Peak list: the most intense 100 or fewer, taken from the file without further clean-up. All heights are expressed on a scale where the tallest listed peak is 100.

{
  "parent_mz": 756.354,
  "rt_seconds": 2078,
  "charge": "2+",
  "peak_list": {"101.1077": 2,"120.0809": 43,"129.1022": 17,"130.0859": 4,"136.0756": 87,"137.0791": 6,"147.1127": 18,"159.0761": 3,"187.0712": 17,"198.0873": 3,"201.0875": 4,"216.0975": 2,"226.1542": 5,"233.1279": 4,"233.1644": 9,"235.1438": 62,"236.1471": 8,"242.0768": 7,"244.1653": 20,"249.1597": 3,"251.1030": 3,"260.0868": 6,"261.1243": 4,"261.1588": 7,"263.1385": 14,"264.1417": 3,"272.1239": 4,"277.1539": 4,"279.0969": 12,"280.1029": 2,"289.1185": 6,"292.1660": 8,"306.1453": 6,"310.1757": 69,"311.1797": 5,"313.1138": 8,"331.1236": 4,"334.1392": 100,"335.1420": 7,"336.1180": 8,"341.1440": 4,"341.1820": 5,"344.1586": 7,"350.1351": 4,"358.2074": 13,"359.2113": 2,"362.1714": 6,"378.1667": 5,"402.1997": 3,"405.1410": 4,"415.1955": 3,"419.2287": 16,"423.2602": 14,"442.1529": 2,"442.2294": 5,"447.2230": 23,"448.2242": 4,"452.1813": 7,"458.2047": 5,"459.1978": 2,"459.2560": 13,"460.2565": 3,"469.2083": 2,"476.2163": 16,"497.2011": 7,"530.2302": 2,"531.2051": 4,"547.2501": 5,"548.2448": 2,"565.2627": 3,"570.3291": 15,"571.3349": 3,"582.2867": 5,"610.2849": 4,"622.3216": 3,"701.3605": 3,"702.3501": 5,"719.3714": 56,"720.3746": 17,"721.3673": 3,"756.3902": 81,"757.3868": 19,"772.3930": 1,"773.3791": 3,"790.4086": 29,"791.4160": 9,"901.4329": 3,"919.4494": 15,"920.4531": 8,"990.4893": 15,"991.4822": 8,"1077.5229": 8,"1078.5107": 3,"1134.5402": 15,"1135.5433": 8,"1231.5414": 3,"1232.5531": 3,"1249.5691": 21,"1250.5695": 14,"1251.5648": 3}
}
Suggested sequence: VYN[+0.9840]GSAEAPYTNPK
Probability: 99%
Elemental formula: C67H98N16O24
Share of listed intensity explained: 53%
Bonds covered: 12 of 13
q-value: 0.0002
From protein: Purple acid phosphatase (Dmel\CG1637, Q9VZ58)
Residues: 359-372
Species: Drosophila melanogaster
Order not shown by the fragments: V1-Y2
Ion assignments:
mz,ion
101.1077,imm(K)
129.1022,y1-H2O
130.0859,y1-NH3
136.0756,imm(Y)
137.0791,imm(Y) M+1
147.1127,y1
159.0761,int SA
198.0873,int TN-H2O
201.0875,int AE
216.0975,int TN
226.1542,y2-H2O
233.1279,int PY-CO
235.1438,a2
236.1471,a2 M+1
242.0768,int N[+0.9840]GS-H2O
244.1653,y2
251.1030,int YN[+0.9840]-CO
260.0868,int N[+0.9840]GS
261.1243,int PY
263.1385,b2
264.1417,b2 M+1
272.1239,int AEA
279.0969,int YN[+0.9840]
280.1029,int YN[+0.9840] M+1
331.1236,int N[+0.9840]GSA
336.1180,int YN[+0.9840]G
341.1820,y3-NH3
344.1586,int PYT-H2O
358.2074,y3
359.2113,y3 M+1
362.1714,int PYT
378.1667,b3
442.2294,y4-NH3
459.2560,y4
460.2565,y4 M+1
476.2163,int PYTN
622.3216,y5
701.3605,y6-H2O
702.3501,y6-NH3
719.3714,y6
720.3746,y6 M+1
772.3930,y7-H2O
773.3791,y7-NH3
790.4086,y7
791.4160,y7 M+1
901.4329,y8-H2O
919.4494,y8
920.4531,y8 M+1
990.4893,y9
1077.5229,y10
1134.5402,y11
1135.5433,y11 M+1
1249.5691,y12
1250.5695,y12 M+1
1251.5648,y12 M+2

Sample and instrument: The sample under study is from Drosophila melanogaster. The digesting enzyme was trypsin. Setup: Q Exactive, HCD.